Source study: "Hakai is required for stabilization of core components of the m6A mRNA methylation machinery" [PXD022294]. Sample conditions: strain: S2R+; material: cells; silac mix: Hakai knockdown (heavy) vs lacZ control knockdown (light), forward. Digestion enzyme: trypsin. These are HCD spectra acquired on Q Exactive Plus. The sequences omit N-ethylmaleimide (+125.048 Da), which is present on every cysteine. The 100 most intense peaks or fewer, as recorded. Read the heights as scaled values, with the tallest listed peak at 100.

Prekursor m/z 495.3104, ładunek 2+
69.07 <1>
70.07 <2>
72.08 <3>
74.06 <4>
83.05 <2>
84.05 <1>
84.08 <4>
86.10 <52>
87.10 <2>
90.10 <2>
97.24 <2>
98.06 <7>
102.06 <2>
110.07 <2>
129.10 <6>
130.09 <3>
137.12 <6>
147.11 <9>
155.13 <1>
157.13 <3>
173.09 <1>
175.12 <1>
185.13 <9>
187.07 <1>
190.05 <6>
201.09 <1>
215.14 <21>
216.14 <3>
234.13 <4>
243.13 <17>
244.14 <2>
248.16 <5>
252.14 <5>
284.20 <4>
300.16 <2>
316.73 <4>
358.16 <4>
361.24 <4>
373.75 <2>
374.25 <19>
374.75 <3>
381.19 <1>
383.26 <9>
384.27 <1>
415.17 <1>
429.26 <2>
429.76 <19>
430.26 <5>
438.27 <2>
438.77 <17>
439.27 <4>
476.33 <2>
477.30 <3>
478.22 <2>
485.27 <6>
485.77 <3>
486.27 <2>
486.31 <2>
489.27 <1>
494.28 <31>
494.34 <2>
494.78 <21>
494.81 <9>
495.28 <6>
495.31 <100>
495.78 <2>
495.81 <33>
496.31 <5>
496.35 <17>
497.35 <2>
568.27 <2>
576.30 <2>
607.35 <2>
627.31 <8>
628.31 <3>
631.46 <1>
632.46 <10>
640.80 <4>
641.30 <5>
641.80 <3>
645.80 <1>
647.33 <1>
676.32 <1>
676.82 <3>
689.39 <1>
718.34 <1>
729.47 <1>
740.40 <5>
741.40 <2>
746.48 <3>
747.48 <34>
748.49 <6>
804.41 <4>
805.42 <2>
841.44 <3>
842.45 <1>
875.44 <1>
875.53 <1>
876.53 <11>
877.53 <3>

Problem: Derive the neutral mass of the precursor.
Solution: Neutral mass = 2 × (m/z − 1.00728) = 988.606 Da.

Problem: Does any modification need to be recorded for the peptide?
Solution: Yes, it has a heavy SILAC label on K4 and a heavy SILAC label on R8.

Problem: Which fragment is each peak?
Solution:
- 185.13: y1+
- 284.20: y2+
- 383.26: y3+
- 632.46: y5+
- 316.73: y5++
- 747.48: y6+
- 374.25: y6++
- 876.53: y7+
- 438.77: y7++
- 243.13: b2+
- 358.16: b3+
- 607.35: b5+
- 429.76: y7-H2O++
- 215.14: a2+
- 486.31: precursor-H2O++
- 495.31: precursor++
- 252.14: int. DK(+8.01)
- 381.19: int. EDK(+8.01)
- 72.08: imm. V
- 84.05: imm. E-H2O
- 86.10: imm. L/I
- 102.06: imm. E
- 87.10: imm. L/I isotope
- 216.14: a2+ isotope
- 244.14: b2+ isotope
- 374.75: y6++ isotope
- 384.27: y3+ isotope
- 430.26: y7-H2O++ isotope
- 439.27: y7++ isotope
- 495.81: precursor++ isotope
- 496.31: precursor++ 2nd isotope
- 748.49: y6+ isotope
- 877.53: y7+ isotope

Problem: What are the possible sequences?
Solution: IEDK(+8.01)LVVR(+10.01)
Confidence: 99%

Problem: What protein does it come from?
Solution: Coatomer subunit delta (deltaCOP, Q9W555), residues 298 to 305 (other genes whose proteins hold it: 1).